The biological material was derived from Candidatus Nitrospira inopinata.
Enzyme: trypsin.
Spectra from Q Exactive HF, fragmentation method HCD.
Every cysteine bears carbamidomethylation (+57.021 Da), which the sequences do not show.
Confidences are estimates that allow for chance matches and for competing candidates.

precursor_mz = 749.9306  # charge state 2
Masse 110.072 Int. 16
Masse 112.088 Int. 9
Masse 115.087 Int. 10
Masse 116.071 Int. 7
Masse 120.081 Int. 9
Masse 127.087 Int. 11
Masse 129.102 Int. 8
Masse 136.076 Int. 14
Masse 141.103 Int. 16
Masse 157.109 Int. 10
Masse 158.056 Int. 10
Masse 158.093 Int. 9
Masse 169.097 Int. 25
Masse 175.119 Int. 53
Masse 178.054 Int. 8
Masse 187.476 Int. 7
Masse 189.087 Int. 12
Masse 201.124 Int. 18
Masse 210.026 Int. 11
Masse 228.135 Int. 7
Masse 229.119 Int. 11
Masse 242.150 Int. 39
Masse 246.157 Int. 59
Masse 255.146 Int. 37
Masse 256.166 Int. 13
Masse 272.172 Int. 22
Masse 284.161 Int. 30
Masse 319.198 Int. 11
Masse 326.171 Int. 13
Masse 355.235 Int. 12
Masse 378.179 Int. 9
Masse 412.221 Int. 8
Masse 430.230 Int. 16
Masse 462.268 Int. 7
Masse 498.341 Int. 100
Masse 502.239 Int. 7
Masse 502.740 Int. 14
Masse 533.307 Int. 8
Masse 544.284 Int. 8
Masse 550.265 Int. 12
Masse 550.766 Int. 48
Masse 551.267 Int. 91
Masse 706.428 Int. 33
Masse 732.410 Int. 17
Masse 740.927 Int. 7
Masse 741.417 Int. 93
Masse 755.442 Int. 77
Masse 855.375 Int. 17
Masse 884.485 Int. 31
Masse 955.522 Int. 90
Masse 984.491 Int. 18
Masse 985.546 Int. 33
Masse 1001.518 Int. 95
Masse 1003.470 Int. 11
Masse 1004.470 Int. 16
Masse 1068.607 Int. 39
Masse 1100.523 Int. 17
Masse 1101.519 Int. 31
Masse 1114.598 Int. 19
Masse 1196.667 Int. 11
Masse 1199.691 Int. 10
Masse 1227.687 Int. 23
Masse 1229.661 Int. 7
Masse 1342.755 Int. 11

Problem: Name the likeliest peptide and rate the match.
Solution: RLQQVFNDILPR - high, 99%

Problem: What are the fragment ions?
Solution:
* 112.088 = immonium R-17
* 120.081 = immonium F
* 157.109 = y1-18
* 158.093 = y1-17
* 175.119 = y1
* 255.146 = y2-17
* 272.172 = y2
* 498.341 = y4
* 740.927 = parent-18^2
* 741.417 = parent-17^2
* 984.491 = b8-17
* 1001.518 = b8
* 1114.598 = b9
* 1199.691 = a10
* 1227.687 = b10
* 1229.661 = y10
* 1342.755 = y11